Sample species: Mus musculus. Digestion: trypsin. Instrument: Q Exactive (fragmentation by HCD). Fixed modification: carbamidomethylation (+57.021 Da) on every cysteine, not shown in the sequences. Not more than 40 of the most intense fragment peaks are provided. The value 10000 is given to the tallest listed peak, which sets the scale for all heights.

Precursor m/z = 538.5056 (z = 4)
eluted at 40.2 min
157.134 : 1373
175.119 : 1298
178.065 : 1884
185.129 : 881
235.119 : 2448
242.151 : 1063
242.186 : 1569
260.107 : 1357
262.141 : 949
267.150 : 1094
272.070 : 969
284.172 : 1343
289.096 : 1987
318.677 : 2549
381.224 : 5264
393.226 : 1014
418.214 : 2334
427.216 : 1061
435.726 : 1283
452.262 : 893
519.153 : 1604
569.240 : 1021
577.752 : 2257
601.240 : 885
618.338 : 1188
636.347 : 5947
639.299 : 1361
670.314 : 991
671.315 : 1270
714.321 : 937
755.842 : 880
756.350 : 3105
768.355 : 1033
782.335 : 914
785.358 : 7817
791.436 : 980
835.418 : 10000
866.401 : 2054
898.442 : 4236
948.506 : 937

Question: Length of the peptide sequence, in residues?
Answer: It has 19 residues.

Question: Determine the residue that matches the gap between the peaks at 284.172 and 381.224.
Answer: Gap 97.052: proline (P), residue mass 97.053.

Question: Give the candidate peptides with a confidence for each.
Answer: ALAHYDNIVCQDDPSAPHK
Posterior probability: 99%
Also possible: -

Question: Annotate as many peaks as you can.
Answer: 785.358 b7; 636.347 y6; 381.224 y3; 898.442 b8; 318.677 y6²⁺; 235.119 internal PH; 577.752 y10²⁺; 866.401 y8; 289.096 internal CQ; 519.153 internal CQDD; 157.134 a2; 260.107 internal VC; 284.172 y2; 671.315 b6; 618.338 y6-H2O; 569.240 y10-NH3²⁺; 393.226 b4; 452.262 y4; 185.129 b2